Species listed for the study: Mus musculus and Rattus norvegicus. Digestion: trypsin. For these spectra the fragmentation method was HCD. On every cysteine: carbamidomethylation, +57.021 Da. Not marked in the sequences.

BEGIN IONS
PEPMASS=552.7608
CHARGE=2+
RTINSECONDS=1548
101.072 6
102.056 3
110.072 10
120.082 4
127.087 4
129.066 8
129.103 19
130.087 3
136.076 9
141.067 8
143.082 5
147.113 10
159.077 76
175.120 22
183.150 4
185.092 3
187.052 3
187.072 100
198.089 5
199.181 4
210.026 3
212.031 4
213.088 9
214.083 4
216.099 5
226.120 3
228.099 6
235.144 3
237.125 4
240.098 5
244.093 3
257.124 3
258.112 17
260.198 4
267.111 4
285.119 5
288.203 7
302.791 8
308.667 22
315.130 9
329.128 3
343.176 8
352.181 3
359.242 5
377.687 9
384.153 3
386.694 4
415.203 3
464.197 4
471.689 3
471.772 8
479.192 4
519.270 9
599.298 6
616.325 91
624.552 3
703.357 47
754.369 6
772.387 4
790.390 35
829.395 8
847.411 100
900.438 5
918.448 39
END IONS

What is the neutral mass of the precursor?
1103.507 Da, obtained as 2 × (m/z − 1.00728).

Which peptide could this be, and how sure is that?
DAAGSSPCALR - 99%

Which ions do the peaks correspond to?
101.072 -> internal AG-CO; 129.066 -> internal AG; 143.082 -> internal AA; 159.077 -> a2; 175.120 -> y1; 185.092 -> internal SP; 187.072 -> b2; 198.089 -> internal AGS-H2O; 216.099 -> internal AGS; 240.098 -> b3-H2O; 258.112 -> b3; 288.203 -> y2; 308.667 -> y5²⁺; 315.130 -> b4; 329.128 -> internal PCA; 343.176 -> y6-H2O²⁺; 352.181 -> y6²⁺; 359.242 -> y3; 384.153 -> b5-H2O; 386.694 -> y7-H2O²⁺; 415.203 -> y8-H2O²⁺; 519.270 -> y4; 599.298 -> y5-NH3; 616.325 -> y5; 703.357 -> y6; 772.387 -> y7-H2O; 790.390 -> y7; 829.395 -> y8-H2O; 847.411 -> y8; 900.438 -> y9-H2O; 918.448 -> y9

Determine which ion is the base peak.
The identity of the m/z 187.072 peak is b2: the first 2 residues (DA), charge 1+.